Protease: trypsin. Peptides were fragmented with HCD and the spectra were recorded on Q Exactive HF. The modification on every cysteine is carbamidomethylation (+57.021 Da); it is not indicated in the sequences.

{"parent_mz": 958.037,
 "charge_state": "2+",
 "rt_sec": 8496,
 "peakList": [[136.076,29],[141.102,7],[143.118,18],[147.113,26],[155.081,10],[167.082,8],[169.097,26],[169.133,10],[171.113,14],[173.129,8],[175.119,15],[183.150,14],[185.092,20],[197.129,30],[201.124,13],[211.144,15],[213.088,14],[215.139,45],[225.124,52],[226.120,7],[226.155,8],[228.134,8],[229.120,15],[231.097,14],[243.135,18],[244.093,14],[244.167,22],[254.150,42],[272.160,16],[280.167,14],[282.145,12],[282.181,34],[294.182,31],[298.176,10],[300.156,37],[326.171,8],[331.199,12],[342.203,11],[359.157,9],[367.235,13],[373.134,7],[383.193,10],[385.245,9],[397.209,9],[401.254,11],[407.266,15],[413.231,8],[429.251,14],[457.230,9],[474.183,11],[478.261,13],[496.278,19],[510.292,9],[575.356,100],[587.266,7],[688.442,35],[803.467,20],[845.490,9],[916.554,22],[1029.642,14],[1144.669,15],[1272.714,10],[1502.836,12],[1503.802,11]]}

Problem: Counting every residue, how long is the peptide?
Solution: It contains 17 residues.

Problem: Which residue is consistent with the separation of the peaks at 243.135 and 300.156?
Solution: The difference is 57.021, which corresponds to glycine (G), residue mass 57.021.

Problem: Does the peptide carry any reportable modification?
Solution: No, none.

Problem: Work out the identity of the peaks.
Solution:
m/z 147.113: y(1) +K
m/z 294.182: y(2) +F
m/z 407.266: y(3) +L
m/z 575.356: y(5) +PA
m/z 688.442: y(6) +L
m/z 803.467: y(7) +D
m/z 916.554: y(8) +I
m/z 1029.642: y(9) +I
m/z 1144.669: y(10) +D
m/z 1272.714: y(11) +Q
m/z 243.135: b(2) +EL
m/z 300.156: b(3) +G
m/z 225.124: b(2)-H2O
m/z 282.145: b(3)-H2O
m/z 496.278: b(5)-H2O
m/z 215.139: a(2)
m/z 272.160: a(3)
m/z 141.102: internal-PA-CO
m/z 143.118: internal-LG-CO
m/z 169.097: internal-PA
m/z 171.113: internal-LG
m/z 183.150: internal-LP-CO
m/z 201.124: internal-DI-CO
m/z 211.144: internal-LP
m/z 213.088: internal-TE-H2O
m/z 229.120: internal-DI
m/z 231.097: internal-TE
m/z 244.093: internal-QD
m/z 282.181: internal-LPA
m/z 326.171: internal-DLP
m/z 342.203: internal-DII
m/z 359.157: internal-TEQ
m/z 373.134: internal-EQD
m/z 385.245: internal-LGLT
m/z 397.209: internal-DLPA
m/z 429.251: internal-PALF
m/z 457.230: internal-DIID
m/z 474.183: internal-TEQD

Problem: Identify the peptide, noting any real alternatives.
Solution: ELGLTEQDIIDLPALFK 0.99